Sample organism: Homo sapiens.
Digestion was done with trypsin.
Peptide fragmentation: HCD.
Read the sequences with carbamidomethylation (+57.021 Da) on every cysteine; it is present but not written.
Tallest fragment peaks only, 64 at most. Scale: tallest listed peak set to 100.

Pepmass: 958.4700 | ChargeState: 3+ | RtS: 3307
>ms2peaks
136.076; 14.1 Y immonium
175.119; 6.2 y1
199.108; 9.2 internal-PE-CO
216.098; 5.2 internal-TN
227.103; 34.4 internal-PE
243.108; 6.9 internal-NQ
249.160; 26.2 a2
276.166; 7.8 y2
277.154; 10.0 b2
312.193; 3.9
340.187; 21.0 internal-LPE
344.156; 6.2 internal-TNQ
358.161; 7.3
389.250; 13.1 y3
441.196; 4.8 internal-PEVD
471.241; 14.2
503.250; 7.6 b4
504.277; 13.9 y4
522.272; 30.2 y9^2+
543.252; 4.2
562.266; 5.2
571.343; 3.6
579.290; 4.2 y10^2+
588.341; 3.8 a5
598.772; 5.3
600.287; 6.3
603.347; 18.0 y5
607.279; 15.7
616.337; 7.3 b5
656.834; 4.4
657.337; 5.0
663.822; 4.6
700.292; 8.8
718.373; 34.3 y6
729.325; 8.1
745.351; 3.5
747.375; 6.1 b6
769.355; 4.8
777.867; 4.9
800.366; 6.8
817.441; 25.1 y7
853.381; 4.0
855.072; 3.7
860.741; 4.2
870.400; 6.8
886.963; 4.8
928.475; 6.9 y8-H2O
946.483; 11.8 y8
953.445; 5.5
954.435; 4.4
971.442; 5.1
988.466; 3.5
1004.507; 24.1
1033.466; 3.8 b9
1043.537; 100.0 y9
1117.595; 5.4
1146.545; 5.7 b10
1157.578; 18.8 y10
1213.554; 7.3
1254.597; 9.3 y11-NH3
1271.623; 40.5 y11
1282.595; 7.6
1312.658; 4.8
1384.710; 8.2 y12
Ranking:
  YLPEIMNDGLTNQINNPEVDVDITR, almost certain
Molecular formula: C123H197N33O44S; Mass error: -1.1 ppm; Explained intensity: 71%; Bonds covered: 18 of 24; Protein: Glypican-6 (GPC6, Q9Y625); Protein positions: 431-455; Protein's organism: Homo sapiens; Residues the ladder does not order: Y1-L2, P3-E4, N7-G9, T11-Q13